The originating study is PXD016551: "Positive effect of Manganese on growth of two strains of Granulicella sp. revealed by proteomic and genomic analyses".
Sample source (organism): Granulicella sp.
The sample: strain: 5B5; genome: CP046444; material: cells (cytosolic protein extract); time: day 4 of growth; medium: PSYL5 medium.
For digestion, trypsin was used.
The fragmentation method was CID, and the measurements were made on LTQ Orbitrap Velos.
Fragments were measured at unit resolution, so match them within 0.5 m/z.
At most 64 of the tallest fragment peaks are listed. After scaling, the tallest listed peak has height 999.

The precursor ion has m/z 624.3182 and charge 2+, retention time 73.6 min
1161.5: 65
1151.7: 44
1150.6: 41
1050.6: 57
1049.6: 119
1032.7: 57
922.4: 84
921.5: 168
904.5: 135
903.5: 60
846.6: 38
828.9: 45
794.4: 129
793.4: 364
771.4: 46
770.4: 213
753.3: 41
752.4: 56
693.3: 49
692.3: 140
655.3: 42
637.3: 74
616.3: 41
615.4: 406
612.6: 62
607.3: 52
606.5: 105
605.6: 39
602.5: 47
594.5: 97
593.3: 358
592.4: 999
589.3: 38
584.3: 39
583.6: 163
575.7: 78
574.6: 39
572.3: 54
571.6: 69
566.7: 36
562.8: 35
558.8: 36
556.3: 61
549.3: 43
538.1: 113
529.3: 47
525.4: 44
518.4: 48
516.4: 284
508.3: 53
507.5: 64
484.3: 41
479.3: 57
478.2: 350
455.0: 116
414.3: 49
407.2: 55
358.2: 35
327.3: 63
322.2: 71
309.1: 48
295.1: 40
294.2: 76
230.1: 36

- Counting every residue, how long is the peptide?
  11 residues long.

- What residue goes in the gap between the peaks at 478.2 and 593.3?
  The gap comes to 115.1. The residue that fits is aspartate (D), residue mass 115.0.

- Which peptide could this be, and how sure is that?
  {"PTQQTVDALM(+15.99)K": "99%"}

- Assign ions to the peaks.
  m/z 294.2: y2 +M(+15.99)K
m/z 407.2: y3 +L
m/z 478.2: y4 +A
m/z 593.3: y5 +D
m/z 692.3: y6 +V
m/z 793.4: y7 +T
m/z 921.5: y8 +Q
m/z 1049.6: y9 +Q
m/z 525.4: y9^2
m/z 1150.6: y10 +T
m/z 327.3: b3 +PTQ
m/z 455.0: b4 +Q
m/z 556.3: b5 +T
m/z 655.3: b6 +V
m/z 770.4: b7 +D
m/z 903.5: y8-H2O
m/z 904.5: y8-NH3
m/z 516.4: y9-H2O^2
m/z 309.1: b3-H2O
m/z 538.1: b5-H2O
m/z 637.3: b6-H2O
m/z 752.4: b7-H2O
m/z 615.4: parent-H2O^2
m/z 479.3: y4 M+1
m/z 594.5: y5 M+1
m/z 693.3: y6 M+1
m/z 771.4: b7 M+1
m/z 794.4: y7 M+1
m/z 922.4: y8 M+1
m/z 1050.6: y9 M+1

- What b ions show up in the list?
  b3, b4, b5, b6 and b7.

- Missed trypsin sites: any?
  It has none.

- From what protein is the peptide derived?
  Small ribosomal subunit protein uS10 (rpsJ, A0A7W7ZB47, Granulicella aggregans), residues 79 to 89.